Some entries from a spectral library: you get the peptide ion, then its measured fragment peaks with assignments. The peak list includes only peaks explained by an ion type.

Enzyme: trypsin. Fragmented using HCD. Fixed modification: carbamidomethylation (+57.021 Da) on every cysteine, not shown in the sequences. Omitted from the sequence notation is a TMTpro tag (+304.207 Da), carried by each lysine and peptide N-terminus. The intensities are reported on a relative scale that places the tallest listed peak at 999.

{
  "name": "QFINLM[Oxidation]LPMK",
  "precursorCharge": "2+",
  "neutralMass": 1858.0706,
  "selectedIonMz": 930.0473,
  "ions": [[120.0812,61,"imm. F"],[228.1344,29,"internal IN"],[305.2143,188,"whole tag"],[375.2047,34,"internal FIN"],[405.2781,99,"a1"],[433.2732,450,"b1"],[451.3201,466,"y1"],[552.3460,121,"a2"],[580.3412,359,"b2"],[582.3606,45,"y2"],[665.4299,99,"a3"],[679.4133,999,"y3"],[693.4255,260,"b3"],[779.4715,71,"a4"],[792.4973,207,"y4"],[807.4678,305,"b4"],[875.5361,163,"y5-CH4SO"],[892.5569,63,"a5"],[898.0445,276,"parent-CH4SO++"],[920.5532,300,"b5"],[939.5323,43,"y5"],[988.6166,61,"y6-CH4SO"],[1003.5894,281,"b6-CH4SO"],[1052.6150,37,"y6"],[1067.5900,178,"b6"],[1102.6681,70,"y7-CH4SO"],[1116.6733,206,"b7-CH4SO"],[1166.6555,49,"y7"],[1180.6757,86,"b7"],[1362.8082,46,"y9-CH4SO"]]
}
Assignment confidence: secure, 99%

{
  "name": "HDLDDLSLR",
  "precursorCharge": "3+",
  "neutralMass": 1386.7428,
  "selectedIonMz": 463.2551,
  "ions": [[110.0717,432,"imm. H"],[112.0873,37,"imm. R-NH3"],[158.0926,108,"y1-NH3"],[173.1287,88,"internal LS-CO"],[175.1191,405,"y1"],[183.1132,28,"internal LS-H2O"],[201.1236,290,"internal LS"],[221.6405,999,"b1++"],[229.1185,83,"internal DL"],[231.0614,30,"internal DD"],[271.1767,102,"y2-NH3"],[279.1540,773,"b2++"],[288.2032,82,"y2"],[298.1400,28,"internal DLS-H2O"],[305.2146,204,"whole tag"],[316.1505,35,"internal DLS"],[335.6958,35,"b3++"],[344.1455,85,"internal DLD"],[358.2086,71,"y3-NH3"],[375.2353,246,"y3"],[384.2039,26,"b4-H2O++"],[393.2092,131,"b4++"],[414.2788,122,"a1"],[431.1781,37,"internal DDLS"],[441.7182,32,"b5-H2O++"],[442.2737,292,"b1"],[450.7232,156,"b5++"],[459.1728,21,"internal DLDD"],[470.3088,31,"y4-H2O"],[471.2924,31,"y4-NH3"],[488.3196,545,"y4"],[557.3008,411,"b2"],[585.3362,20,"y5-H2O"],[586.3192,19,"y5-NH3"],[603.3466,399,"y5"],[700.3628,42,"y6-H2O"],[701.3474,24,"y6-NH3"],[718.3734,483,"y6"],[831.4576,165,"y7"],[900.4373,28,"b5"],[928.4738,23,"y8-H2O"],[946.4846,140,"y8"]]
}
Assignment confidence: secure, 99%

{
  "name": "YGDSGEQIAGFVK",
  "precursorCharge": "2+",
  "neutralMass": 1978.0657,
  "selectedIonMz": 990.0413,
  "ions": [[120.0810,49,"imm. F"],[305.2143,289,"whole tag"],[402.1619,31,"internal SGEQ"],[440.2829,198,"a1"],[451.3199,999,"y1"],[468.2777,459,"b1"],[525.2983,100,"b2"],[550.3885,421,"y2"],[640.3261,652,"b3"],[697.4568,202,"y3"],[699.3634,29,"a4"],[727.3581,152,"b4"],[754.4781,616,"y4"],[784.3795,120,"b5"],[825.5152,579,"y5"],[885.4284,92,"a6"],[913.4222,351,"b6"],[938.5994,176,"y6"],[981.0347,72,"parent-H2O++"],[1013.4863,122,"a7"],[1023.4694,30,"b7-H2O"],[1041.4807,693,"b7"],[1049.6326,43,"y7-NH3"],[1066.6587,95,"y7"],[1126.5715,102,"a8"],[1136.5548,25,"b8-H2O"],[1154.5653,413,"b8"],[1195.7019,32,"y8"],[1207.5933,30,"b9-H2O"],[1225.6023,293,"b9"],[1252.7238,54,"y9"],[1282.6245,189,"b10"],[1339.7551,148,"y10"],[1401.6969,99,"a11"],[1429.6915,197,"b11"],[1511.8038,94,"y12"],[1528.7617,138,"b12"]]
}
Assignment confidence: secure, 99%

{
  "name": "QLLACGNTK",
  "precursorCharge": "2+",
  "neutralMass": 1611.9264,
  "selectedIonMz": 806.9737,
  "ions": [[305.2146,477,"whole tag"],[405.2787,188,"a1"],[433.2736,999,"b1"],[451.3205,574,"y1"],[518.3619,193,"a2"],[546.3578,770,"b2"],[552.3690,233,"y2"],[631.4504,121,"a3"],[659.4417,624,"b3"],[666.4122,124,"y3"],[702.4854,58,"a4"],[723.4323,322,"y4"],[730.4792,469,"b4"],[797.9663,84,"parent-H2O++"],[798.4583,123,"parent-NH3++"],[862.5170,92,"a5"],[866.4429,59,"y5-NH3"],[883.4634,412,"y5"],[890.5113,150,"b5"],[947.5330,68,"b6"],[954.5010,474,"y6"],[1061.5713,158,"b7"],[1067.5840,222,"y7"],[1162.6223,99,"b8"],[1180.6660,266,"y8"]]
}
Assignment confidence: secure, 99%

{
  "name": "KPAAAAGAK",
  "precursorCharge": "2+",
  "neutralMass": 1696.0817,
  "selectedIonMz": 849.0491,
  "ions": [[305.2145,168,"whole tag"],[311.1718,14,"internal PAAA"],[451.3201,199,"y1"],[522.3573,66,"y2"],[524.3457,14,"b5++"],[579.3790,206,"y3"],[588.3739,19,"b7++"],[623.8926,14,"b8++"],[650.4161,152,"y4"],[709.5221,181,"a1"],[721.4528,121,"y5"],[737.5167,999,"b1"],[792.4901,85,"y6"],[840.0433,25,"parent-H2O++"],[863.5259,24,"y7"],[877.6127,28,"a3"],[905.6069,87,"b3"],[948.6493,24,"a4"],[960.5801,752,"y8"],[976.6438,110,"b4"],[1047.6814,99,"b5"],[1118.7185,88,"b6"],[1175.7405,35,"b7"],[1218.7820,17,"a8"],[1246.7771,61,"b8"]]
}
Assignment confidence: secure, 99%